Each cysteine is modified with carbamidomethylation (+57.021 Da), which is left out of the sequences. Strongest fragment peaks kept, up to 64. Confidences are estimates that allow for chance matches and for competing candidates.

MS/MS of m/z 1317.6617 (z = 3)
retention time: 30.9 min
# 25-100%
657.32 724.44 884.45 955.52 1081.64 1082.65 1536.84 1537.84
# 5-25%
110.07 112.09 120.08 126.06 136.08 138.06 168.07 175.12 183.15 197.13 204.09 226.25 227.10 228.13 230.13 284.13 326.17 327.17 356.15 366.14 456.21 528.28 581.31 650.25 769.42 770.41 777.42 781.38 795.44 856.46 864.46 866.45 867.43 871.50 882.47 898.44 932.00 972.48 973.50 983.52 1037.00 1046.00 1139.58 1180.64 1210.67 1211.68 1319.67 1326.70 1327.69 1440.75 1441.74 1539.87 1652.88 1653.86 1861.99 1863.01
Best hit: KDHTVTLSPSLFNPEEFM[Oxidation]PLDPTQEPIFPPELLR
Posterior probability: 90%
Other contenders: -
Modified residues: oxidation on M18; Theoretical neutral mass: 3949.9812 Da; Mass error: -4.5 ppm; Share of listed intensity explained: 55%; Bonds covered: 13 of 33; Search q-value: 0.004; Neutral mass: 3949.963 Da
Ion assignments:
mz,ion
175.12,y1
724.44,y6
871.50,y7
1081.64,y9
1210.67,y10
1536.84,y13
1861.99,y16
581.31,b5
795.44,b7
882.47,b8
1326.70,b12
1440.75,b13
898.44,b16++
227.10,b2-NH3
777.42,b7-H2O
864.46,b8-H2O
1037.00,b18-NH3++
326.17,int. PLD
356.15,int. PEE
456.21,int. PTQE
650.25,int. PEEFM[Oxidation]
110.07,imm H
112.09,imm R-NH3
120.08,imm F
1082.65,y9 iso1
1211.68,y10 iso1
1327.69,b12 iso1
1441.74,b13 iso1
1537.84,y13 iso1
1863.01,y16 iso1

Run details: The digesting enzyme was trypsin. Data were collected on Orbitrap Exploris 480.